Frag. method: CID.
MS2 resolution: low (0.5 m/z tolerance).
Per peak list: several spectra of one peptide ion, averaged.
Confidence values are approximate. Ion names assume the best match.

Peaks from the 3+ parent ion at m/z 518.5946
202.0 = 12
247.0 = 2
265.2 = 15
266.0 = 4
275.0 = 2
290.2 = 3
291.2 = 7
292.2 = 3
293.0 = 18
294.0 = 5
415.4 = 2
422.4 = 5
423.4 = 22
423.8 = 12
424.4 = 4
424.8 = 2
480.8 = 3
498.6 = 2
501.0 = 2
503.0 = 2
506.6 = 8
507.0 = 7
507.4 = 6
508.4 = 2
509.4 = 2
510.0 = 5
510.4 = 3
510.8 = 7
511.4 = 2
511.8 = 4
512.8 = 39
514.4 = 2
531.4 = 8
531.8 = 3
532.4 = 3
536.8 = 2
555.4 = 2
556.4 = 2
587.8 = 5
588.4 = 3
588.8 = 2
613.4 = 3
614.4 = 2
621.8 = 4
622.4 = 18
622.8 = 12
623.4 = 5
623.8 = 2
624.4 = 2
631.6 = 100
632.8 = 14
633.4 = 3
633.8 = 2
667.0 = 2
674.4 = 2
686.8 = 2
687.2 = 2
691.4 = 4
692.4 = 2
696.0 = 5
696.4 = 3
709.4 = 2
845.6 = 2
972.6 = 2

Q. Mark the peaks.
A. 291.2 -> y3 +SGK | 845.6 -> y8 | 423.4 -> y8^2+ | 480.8 -> y9^2+ +D | 531.4 -> y10^2+ +T | 587.8 -> y11^2+ +L | 631.6 -> y12^2+ +S | 293.0 -> b2 +YE | 709.4 -> b6 | 622.4 -> y12-H2O^2+ | 265.2 -> a2 | 512.8 -> p-H2O^3+

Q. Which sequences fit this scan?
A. YESLTDPTKLDSGK, 0.99

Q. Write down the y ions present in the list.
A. y3, y8, y9, y10, y11 and y12.